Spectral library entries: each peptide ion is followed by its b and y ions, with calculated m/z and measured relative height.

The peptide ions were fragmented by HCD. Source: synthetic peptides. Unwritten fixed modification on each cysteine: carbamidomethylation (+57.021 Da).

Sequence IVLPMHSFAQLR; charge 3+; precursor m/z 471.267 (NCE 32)
m=175.12 h=1801 [y1]
m=213.16 h=5200 [b2]
m=288.20 h=400 [y2]
m=326.24 h=200 [b3]
m=416.26 h=500 [y3]
m=429.73 h=9102 [y7^2]
m=487.30 h=1600 [y4]
m=495.25 h=1899 [y8^2]
m=543.78 h=10000 [y9^2]
m=600.32 h=4800 [y10^2]
m=634.37 h=2900 [y5]
m=649.86 h=400 [y11^2]
m=721.40 h=8398 [y6]
m=858.46 h=4800 [y7]
m=989.50 h=2300 [y8]
m=1086.55 h=1600 [y9]

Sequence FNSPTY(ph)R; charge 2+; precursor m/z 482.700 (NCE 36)
m=175.12 h=2900 [y1]
m=262.12 h=3799 [b2]
m=308.63 h=3201 [y4^2]
m=349.15 h=500 [b3]
m=352.14 h=200 [y5^2]
m=418.15 h=1600 [y2]
m=519.20 h=3799 [y3]
m=616.25 h=10000 [y4]
m=703.28 h=7998 [y5]
m=817.32 h=1801 [y6]

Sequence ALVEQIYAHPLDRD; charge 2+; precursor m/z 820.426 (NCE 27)
m=185.13 h=3899 [b2]
m=284.20 h=2400 [b3]
m=290.15 h=1300 [y2]
m=541.30 h=2400 [b5]
m=615.31 h=10000 [y5]
m=654.38 h=3301 [b6]
m=678.83 h=3799 [y11^2]
m=728.36 h=2600 [y12^2]
m=752.37 h=5400 [y6]
m=823.41 h=5601 [y7]
m=888.48 h=1400 [b8]
m=986.47 h=9502 [y8]
m=1025.54 h=3601 [b9]
m=1099.55 h=4500 [y9]
m=1227.61 h=2200 [y10]
m=1356.65 h=1400 [y11]

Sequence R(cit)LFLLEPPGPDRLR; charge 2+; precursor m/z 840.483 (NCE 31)
m=175.12 h=1500 [y1]
m=271.18 h=900 [b2]
m=288.20 h=600 [y2]
m=405.73 h=200 [y7^2]
m=418.24 h=2000 [b3]
m=444.30 h=2500 [y3]
m=454.26 h=8301 [y8^2]
m=531.33 h=700 [b4]
m=575.32 h=300 [y10^2]
m=631.86 h=600 [y11^2]
m=644.41 h=200 [b5]
m=705.40 h=1300 [y12^2]
m=761.94 h=2800 [y13^2]
m=773.46 h=500 [b6]
m=810.46 h=3301 [y7]
m=907.51 h=10000 [y8]
m=1036.55 h=900 [y9]
m=1149.64 h=700 [y10]
m=1262.72 h=200 [y11]
m=1392.76 h=600 [b12]
m=1409.79 h=300 [y12]
m=1505.85 h=200 [b13]

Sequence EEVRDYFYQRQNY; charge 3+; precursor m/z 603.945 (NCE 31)
m=182.08 h=3635 [y1]
m=259.09 h=808 [b2]
m=296.12 h=707 [y2]
m=396.68 h=505 [b6^2]
m=436.21 h=909 [y6^2]
m=470.21 h=303 [b7^2]
m=514.26 h=404 [b4]
m=580.28 h=5757 [y4]
m=629.29 h=1818 [b5]
m=693.83 h=1414 [b10^2]
m=708.34 h=10000 [y5]
m=726.84 h=1212 [y10^2]
m=757.85 h=2020 [b11^2]
m=776.37 h=3333 [y11^2]
m=792.35 h=6362 [b6]
m=814.88 h=6768 [b12^2]
m=840.89 h=808 [y12^2]
m=871.41 h=8887 [y6]
m=939.42 h=5757 [b7]
m=1018.47 h=808 [y7]
m=1102.48 h=707 [b8]

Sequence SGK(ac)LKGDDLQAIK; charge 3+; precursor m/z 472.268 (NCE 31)
m=145.06 h=3201 [b2]
m=147.11 h=6299 [y1]
m=230.15 h=200 [y4^2]
m=260.20 h=2900 [y2]
m=286.69 h=200 [y5^2]
m=315.17 h=9199 [b3]
m=331.23 h=4299 [y3]
m=364.70 h=600 [b7^2]
m=422.21 h=1801 [b8^2]
m=459.29 h=4199 [y4]
m=478.76 h=900 [b9^2]
m=494.28 h=4399 [y9^2]
m=542.79 h=900 [b10^2]
m=550.82 h=4299 [y10^2]
m=556.35 h=300 [b5]
m=572.38 h=3000 [y5]
m=578.30 h=300 [b11^2]
m=613.37 h=400 [b6]
m=635.87 h=5898 [y11^2]
m=664.38 h=10000 [y12^2]
m=687.40 h=2100 [y6]
m=802.43 h=900 [y7]
m=843.42 h=5000 [b8]
m=859.45 h=6899 [y8]
m=956.50 h=1200 [b9]
m=987.55 h=2000 [y9]
m=1100.63 h=700 [y10]
m=1155.60 h=400 [b11]

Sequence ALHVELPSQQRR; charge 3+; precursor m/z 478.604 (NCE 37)
m=175.12 h=2500 [y1]
m=185.13 h=300 [b2]
m=322.19 h=2500 [b3]
m=337.69 h=200 [y5^2]
m=386.21 h=4099 [y6^2]
m=421.26 h=200 [b4]
m=442.76 h=5098 [y7^2]
m=507.28 h=6201 [y8^2]
m=550.30 h=300 [b5]
m=556.81 h=10000 [y9^2]
m=625.34 h=2000 [y10^2]
m=674.37 h=300 [y5]
m=771.42 h=1300 [y6]
m=884.51 h=200 [y7]
m=1013.55 h=200 [y8]

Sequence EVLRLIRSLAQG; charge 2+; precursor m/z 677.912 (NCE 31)
m=204.10 h=2700 [y2]
m=229.12 h=3301 [b2]
m=275.14 h=1500 [y3]
m=342.20 h=800 [b3]
m=440.79 h=2500 [b7^2]
m=484.31 h=1100 [b8^2]
m=498.30 h=1801 [b4]
m=507.31 h=1200 [y9^2]
m=540.85 h=700 [b9^2]
m=563.86 h=1200 [y10^2]
m=576.37 h=1500 [b10^2]
m=611.39 h=400 [b5]
m=613.39 h=10000 [y11^2]
m=631.35 h=1600 [y6]
m=640.40 h=4500 [b11^2]
m=724.47 h=1100 [b6]
m=744.44 h=1300 [y7]
m=857.52 h=2700 [y8]

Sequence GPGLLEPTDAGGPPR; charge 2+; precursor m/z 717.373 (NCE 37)
m=155.08 h=1899 [b2]
m=175.12 h=400 [y1]
m=212.10 h=3899 [b3]
m=325.19 h=1400 [b4]
m=369.22 h=600 [y3]
m=434.22 h=200 [y9^2]
m=438.27 h=400 [b5]
m=483.27 h=500 [y5]
m=554.30 h=4700 [y6]
m=567.31 h=200 [b6]
m=669.33 h=400 [y7]
m=770.38 h=400 [y8]
m=867.43 h=10000 [y9]
m=996.47 h=3501 [y10]
m=1109.56 h=3601 [y11]
m=1222.64 h=200 [y12]
m=1279.66 h=600 [y13]

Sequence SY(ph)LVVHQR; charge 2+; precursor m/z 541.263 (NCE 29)
m=175.12 h=1700 [y1]
m=270.16 h=200 [y4^2]
m=303.18 h=2400 [y2]
m=331.07 h=8198 [b2]
m=376.23 h=1801 [y6^2]
m=440.24 h=7300 [y3]
m=444.15 h=7798 [b3]
m=497.75 h=1400 [y7^2]
m=539.30 h=10000 [y4]
m=543.22 h=4099 [b4]
m=638.37 h=5400 [y5]
m=642.29 h=600 [b5]
m=751.46 h=5400 [y6]
m=779.35 h=900 [b6]
m=907.41 h=200 [b7]
m=994.49 h=200 [y7]

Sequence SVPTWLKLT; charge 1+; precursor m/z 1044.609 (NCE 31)
m=233.15 h=1100 [y2]
m=361.24 h=7798 [y3]
m=474.33 h=3201 [y4]
m=571.29 h=2500 [b5]
m=660.41 h=2000 [y5]
m=684.37 h=3799 [b6]
m=858.51 h=10000 [y7]
m=925.55 h=9102 [b8]